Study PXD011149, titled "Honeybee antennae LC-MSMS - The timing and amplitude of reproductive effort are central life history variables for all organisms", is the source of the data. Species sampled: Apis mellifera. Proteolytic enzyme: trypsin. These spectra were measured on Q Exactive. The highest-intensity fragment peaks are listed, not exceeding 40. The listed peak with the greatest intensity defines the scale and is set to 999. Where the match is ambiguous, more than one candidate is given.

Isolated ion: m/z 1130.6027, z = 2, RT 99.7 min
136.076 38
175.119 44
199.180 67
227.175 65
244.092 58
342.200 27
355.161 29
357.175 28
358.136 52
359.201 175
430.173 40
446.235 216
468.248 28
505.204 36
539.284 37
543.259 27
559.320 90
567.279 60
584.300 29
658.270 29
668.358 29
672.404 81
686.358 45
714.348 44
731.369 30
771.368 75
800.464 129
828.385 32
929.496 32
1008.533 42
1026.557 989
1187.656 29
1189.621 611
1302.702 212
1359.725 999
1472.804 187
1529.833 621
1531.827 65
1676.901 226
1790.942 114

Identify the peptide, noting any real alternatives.
#1 LLDQNFGLGLYPEQLLSPSR, very strong

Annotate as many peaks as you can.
[(175.119, "y1 +R"), (359.201, "y3 +PS"), (446.235, "y4 +S"), (559.320, "y5 +L"), (672.404, "y6 +L"), (800.464, "y7 +Q"), (929.496, "y8 +E"), (1026.557, "y9 +P"), (1189.621, "y10 +Y"), (1302.702, "y11 +L"), (1359.725, "y12 +G"), (1472.804, "y13 +L"), (1529.833, "y14 +G"), (1676.901, "y15 +F"), (1790.942, "y16 +N"), (227.175, "b2 +LL"), (342.200, "b3 +D"), (584.300, "b5 +QN"), (731.369, "b6 +F"), (567.279, "b5-NH3"), (714.348, "b6-NH3"), (771.368, "b7-NH3"), (199.180, "a2"), (244.092, "internal DQ"), (355.161, "internal PEQ"), (357.175, "internal LDQ"), (358.136, "internal DQN"), (468.248, "internal PEQL"), (505.204, "internal DQNF"), (668.358, "internal PEQLLS"), (136.076, "imm. Y")]

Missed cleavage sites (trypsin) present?
Count: 0.

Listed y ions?
y1, y3, y4, y5, y6, y7, y8, y9, y10, y11, y12, y13, y14, y15 and y16.